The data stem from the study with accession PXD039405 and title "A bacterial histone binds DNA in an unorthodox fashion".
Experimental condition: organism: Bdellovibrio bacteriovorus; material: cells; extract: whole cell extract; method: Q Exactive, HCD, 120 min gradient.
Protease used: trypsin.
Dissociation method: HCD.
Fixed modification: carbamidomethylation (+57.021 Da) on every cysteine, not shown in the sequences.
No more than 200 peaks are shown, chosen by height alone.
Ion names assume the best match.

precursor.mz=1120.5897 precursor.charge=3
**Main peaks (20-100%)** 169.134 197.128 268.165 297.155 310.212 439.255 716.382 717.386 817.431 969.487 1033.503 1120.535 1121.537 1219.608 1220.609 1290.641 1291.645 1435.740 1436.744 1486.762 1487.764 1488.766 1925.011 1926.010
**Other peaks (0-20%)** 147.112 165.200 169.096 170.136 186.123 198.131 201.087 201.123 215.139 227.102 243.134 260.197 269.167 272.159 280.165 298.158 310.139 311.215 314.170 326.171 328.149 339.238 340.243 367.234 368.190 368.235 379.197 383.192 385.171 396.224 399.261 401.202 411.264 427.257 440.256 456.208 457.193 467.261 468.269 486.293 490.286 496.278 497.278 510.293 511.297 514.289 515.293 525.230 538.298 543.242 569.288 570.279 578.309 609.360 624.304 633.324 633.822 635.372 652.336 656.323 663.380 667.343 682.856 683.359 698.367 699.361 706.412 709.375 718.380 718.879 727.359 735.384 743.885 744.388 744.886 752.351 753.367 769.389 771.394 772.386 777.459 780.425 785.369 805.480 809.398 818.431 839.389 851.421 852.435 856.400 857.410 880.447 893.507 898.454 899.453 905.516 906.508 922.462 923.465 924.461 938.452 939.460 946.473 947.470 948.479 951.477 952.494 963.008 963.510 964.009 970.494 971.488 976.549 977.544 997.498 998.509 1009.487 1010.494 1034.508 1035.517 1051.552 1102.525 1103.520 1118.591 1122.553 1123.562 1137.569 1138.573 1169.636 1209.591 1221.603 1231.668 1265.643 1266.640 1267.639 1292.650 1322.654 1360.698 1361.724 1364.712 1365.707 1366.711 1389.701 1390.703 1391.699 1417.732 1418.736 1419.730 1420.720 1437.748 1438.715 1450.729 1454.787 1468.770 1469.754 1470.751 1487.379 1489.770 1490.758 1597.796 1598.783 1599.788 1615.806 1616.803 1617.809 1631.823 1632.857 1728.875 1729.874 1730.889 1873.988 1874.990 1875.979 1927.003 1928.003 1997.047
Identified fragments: [(147.112, "y1"), (260.197, "y2"), (490.286, "y4"), (716.382, "y6"), (817.431, "y7"), (946.473, "y8"), (1033.503, "y9"), (1219.608, "y11"), (1290.641, "y12"), (1389.701, "y13"), (1486.762, "y14"), (743.885, "y14^2+"), (1615.806, "y15"), (1728.875, "y16"), (1925.011, "y18"), (963.008, "y18^2+"), (243.134, "b2"), (314.170, "b3"), (427.257, "b4"), (514.289, "b5"), (698.367, "b7"), (898.454, "b9"), (969.487, "b10"), (1137.569, "b12"), (1265.643, "b13"), (1364.712, "b14"), (1435.740, "b15"), (1873.988, "b19"), (699.361, "y6-17"), (1102.525, "y10-18"), (1597.796, "y15-18"), (496.278, "b5-18"), (880.447, "b9-18"), (951.477, "b10-18"), (1417.732, "b15-18"), (215.139, "a2"), (399.261, "a4"), (486.293, "a5"), (169.096, "AP internal"), (169.134, "PV-28 internal"), (197.128, "PV internal"), (201.087, "EA internal"), (201.123, "LS internal"), (227.102, "EP internal"), (268.165, "VAP internal"), (272.159, "ALS internal"), (297.155, "PAQ internal"), (310.139, "ETP-18 internal"), (310.212, "PVL internal"), (326.171, "EPV internal"), (328.149, "ETP internal"), (367.234, "VAPV internal"), (368.190, "APAQ internal"), (385.171, "PSAE internal"), (396.224, "PAQV internal"), (401.202, "EALS internal"), (439.255, "PVLE internal"), (456.208, "PSAEA internal"), (457.193, "ETPE internal"), (467.261, "PAQVA internal"), (570.279, "PETEL internal"), (635.372, "PVLEPV internal"), (170.136, "PV-28 internal M+1"), (198.131, "PV internal M+1"), (269.167, "VAP internal M+1"), (298.158, "PAQ internal M+1"), (311.215, "PVL internal M+1"), (440.256, "PVLE internal M+1"), (468.269, "PAQVA internal M+1"), (497.278, "b5-18 M+1"), (515.293, "b5 M+1"), (717.386, "y6 M+1"), (744.388, "y14^2+ M+1"), (744.886, "y14^2+ M+2"), (818.431, "y7 M+1"), (899.453, "b9 M+1"), (947.470, "y8 M+1"), (948.479, "y8 M+2"), (963.510, "y18^2+ M+1"), (964.009, "y18^2+ M+2"), (970.494, "b10 M+1"), (1034.508, "y9 M+1"), (1035.517, "y9 M+2"), (1103.520, "y10-18 M+1"), (1138.573, "b12 M+1"), (1220.609, "y11 M+1"), (1221.603, "y11 M+2"), (1266.640, "b13 M+1"), (1267.639, "b13 M+2"), (1291.645, "y12 M+1"), (1292.650, "y12 M+2"), (1365.707, "b14 M+1"), (1366.711, "b14 M+2"), (1390.703, "y13 M+1"), (1391.699, "y13 M+2"), (1418.736, "b15-18 M+1"), (1419.730, "b15-18 M+2"), (1436.744, "b15 M+1"), (1437.748, "b15 M+2"), (1487.764, "y14 M+1"), (1488.766, "y14 M+2"), (1489.770, "y14 M+3"), (1616.803, "y15 M+1"), (1617.809, "y15 M+2"), (1729.874, "y16 M+1"), (1730.889, "y16 M+2"), (1874.990, "b19 M+1"), (1875.979, "b19 M+2"), (1926.010, "y18 M+1"), (1927.003, "y18 M+2"), (1928.003, "y18 M+3")]
Proposed sequence: LEALSPSAEAPAQVAPVLEPVAVSSETPETELK, very strong
Modifications: none
Theoretical neutral mass: 3358.7395 Da
Bond coverage: 24 of 32
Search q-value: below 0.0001
Order taken from the database: L1-E2, P6-S7, A8-E9, P11-A12, P16-V17, V23-S24, P28-E29, T30-E31